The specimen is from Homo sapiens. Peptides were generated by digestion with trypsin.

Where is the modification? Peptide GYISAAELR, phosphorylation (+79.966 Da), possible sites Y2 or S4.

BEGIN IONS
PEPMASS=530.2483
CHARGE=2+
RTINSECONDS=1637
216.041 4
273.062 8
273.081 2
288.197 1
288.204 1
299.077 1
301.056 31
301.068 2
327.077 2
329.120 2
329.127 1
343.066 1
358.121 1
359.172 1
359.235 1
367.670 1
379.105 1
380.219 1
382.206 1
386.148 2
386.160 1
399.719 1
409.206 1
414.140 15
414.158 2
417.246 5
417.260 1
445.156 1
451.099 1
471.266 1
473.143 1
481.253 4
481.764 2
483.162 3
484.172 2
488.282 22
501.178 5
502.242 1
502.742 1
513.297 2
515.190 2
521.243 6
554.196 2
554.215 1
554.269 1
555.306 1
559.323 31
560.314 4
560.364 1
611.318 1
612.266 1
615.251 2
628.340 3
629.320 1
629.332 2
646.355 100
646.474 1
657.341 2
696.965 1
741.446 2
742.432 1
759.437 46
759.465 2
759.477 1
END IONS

The modification is located at Y2, i.e. GY(ph)ISAAELR. Placement on Y2 fits b2 at 301.056, y6 at 646.355 and y7 at 759.437; placement on S4 does not.

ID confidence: 99%
Annotation: 216.04 (immonium Y(ph)), 273.06 (a2), 288.20 (y2), 301.06 (b2), 380.22 (y7^2), 386.15 (a3), 414.14 (b3), 417.25 (y3), 481.25 (precursor-H3PO4^2), 483.16 (b4-H2O), 488.28 (y4), 501.18 (b4), 515.19 (internal Y(ph)ISA), 521.24 (precursor-H2O^2), 554.20 (b5-H2O), 559.32 (y5), 628.34 (y6-H2O), 629.32 (y6-NH3), 646.36 (y6), 759.44 (y7)